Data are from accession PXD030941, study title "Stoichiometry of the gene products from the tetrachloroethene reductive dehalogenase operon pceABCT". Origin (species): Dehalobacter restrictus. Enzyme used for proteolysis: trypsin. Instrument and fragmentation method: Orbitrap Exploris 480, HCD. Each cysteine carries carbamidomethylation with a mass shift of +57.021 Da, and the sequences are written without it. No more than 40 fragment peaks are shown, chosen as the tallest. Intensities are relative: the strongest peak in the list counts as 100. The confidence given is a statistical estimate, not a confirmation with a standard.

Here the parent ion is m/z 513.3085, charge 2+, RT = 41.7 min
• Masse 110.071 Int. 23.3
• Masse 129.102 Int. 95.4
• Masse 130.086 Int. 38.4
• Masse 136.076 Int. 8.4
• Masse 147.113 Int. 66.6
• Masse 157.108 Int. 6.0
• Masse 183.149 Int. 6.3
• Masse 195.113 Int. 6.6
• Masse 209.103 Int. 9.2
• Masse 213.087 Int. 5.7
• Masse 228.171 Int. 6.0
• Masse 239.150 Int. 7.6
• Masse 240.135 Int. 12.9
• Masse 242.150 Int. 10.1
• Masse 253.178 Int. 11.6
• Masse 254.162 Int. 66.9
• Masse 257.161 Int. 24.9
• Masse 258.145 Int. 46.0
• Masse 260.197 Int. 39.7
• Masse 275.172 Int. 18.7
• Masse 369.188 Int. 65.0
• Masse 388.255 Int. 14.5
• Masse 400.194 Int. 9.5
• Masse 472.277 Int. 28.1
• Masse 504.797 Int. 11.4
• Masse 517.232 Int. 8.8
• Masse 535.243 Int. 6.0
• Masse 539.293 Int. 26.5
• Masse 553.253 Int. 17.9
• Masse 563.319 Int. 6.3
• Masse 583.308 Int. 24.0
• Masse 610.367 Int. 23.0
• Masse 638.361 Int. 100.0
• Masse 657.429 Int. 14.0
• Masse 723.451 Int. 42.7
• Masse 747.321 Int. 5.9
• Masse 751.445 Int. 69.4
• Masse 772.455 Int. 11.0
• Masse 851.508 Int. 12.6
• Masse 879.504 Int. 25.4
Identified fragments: [(147.113, "y1"), (275.172, "y2"), (388.255, "y3"), (657.429, "y6"), (772.455, "y7"), (254.162, "b2"), (369.188, "b3"), (539.293, "b5"), (638.361, "b6"), (751.445, "b7"), (879.504, "b8"), (129.102, "y1-H2O"), (130.086, "y1-NH3"), (257.161, "y2-H2O"), (258.145, "y2-NH3"), (610.367, "a6"), (723.451, "a7"), (851.508, "a8"), (504.797, "precursor-NH3(2+)"), (213.087, "internal PN[Deamidated]"), (242.150, "internal IQ")]
Rank 1: RPN[Deamidated]GLVIQK (0.99)
Molecular formula: C45H80N14O13
Calculated mass: 1024.6029 Da
Precursor mass error: -0.5 ppm
Cleavages seen: 6 of 8
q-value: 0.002
Protein: Gamma-glutamyl phosphate reductase (proA, A0A857DIY0)
Residues: 103-111
Organism: Dehalobacter restrictus
Precursor neutral mass: 1024.602 Da
Order not shown by the fragments: R1-P2, G4-L5